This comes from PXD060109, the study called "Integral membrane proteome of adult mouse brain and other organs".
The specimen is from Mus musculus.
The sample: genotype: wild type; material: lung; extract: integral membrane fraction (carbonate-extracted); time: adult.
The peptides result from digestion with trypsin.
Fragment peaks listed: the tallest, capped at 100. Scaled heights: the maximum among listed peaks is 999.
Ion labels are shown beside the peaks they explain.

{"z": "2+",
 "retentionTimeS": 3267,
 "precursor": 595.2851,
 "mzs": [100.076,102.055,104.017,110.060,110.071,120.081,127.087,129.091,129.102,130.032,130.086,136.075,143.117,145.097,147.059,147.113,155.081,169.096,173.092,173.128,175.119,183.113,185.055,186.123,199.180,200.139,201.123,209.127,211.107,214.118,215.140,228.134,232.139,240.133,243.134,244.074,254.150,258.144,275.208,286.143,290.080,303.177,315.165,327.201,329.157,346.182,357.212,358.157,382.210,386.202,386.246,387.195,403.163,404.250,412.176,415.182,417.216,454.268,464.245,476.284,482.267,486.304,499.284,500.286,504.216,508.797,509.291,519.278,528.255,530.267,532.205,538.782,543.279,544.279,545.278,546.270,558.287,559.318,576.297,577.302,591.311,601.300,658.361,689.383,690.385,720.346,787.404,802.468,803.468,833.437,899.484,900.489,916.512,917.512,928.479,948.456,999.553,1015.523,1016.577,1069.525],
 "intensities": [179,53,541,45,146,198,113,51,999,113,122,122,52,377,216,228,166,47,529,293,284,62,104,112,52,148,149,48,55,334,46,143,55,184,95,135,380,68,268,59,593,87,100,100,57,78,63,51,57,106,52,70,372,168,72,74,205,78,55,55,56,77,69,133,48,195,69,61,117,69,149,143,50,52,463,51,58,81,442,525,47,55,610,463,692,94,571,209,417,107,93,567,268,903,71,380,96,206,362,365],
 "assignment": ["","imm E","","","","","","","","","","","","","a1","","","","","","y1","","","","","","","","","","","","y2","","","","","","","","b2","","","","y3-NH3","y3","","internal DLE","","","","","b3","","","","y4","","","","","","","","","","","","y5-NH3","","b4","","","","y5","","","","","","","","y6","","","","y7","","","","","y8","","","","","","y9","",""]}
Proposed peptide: C[Propionamide]DLEIQANGR
Probability: 90%
Lower-ranked matches: none
Modifications: propionamide on C1 | Matched intensity: 24% | Bond coverage: 9 of 9 | Taxon: Mus musculus | Observed mass: 1188.556 Da | Residues the ladder does not order: none